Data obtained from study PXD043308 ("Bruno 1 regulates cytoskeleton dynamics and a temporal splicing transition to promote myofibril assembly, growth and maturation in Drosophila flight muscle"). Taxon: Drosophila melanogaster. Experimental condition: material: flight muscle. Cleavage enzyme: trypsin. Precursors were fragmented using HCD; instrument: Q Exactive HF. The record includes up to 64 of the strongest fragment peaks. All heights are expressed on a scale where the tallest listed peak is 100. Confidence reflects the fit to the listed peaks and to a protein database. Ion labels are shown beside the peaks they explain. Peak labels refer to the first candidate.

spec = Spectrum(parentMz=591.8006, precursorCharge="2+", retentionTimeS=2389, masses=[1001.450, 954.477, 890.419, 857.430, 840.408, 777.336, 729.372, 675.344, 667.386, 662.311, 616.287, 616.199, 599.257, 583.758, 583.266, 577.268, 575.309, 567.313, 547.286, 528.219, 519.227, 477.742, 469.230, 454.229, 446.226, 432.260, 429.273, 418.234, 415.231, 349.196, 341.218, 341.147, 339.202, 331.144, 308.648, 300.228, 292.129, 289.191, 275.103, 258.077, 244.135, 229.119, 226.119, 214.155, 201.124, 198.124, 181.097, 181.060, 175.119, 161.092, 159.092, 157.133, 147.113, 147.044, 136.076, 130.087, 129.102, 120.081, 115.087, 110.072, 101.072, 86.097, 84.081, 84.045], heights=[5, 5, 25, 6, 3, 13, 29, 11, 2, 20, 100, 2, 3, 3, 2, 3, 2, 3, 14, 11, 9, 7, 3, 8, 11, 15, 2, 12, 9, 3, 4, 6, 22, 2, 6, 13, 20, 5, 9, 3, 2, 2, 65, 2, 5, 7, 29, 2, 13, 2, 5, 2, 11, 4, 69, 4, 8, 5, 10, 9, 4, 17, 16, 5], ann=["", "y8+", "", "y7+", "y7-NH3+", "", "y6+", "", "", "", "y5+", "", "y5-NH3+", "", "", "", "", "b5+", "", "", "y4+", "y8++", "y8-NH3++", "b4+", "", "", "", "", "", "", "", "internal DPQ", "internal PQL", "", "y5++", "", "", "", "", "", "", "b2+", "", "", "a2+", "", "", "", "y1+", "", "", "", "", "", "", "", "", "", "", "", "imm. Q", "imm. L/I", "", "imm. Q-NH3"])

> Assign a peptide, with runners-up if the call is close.
- LDPQLPPSC[Carbamidomethyl]R (0.99)
Likely co-fragmented peptide: YQLDDDASVR, 2+, precursor 591.28. Ions: b2+ = 292.129, y4+ = 432.260, y5+ = 547.286, y6+ = 662.311, y7+ = 777.336, y8+ = 890.419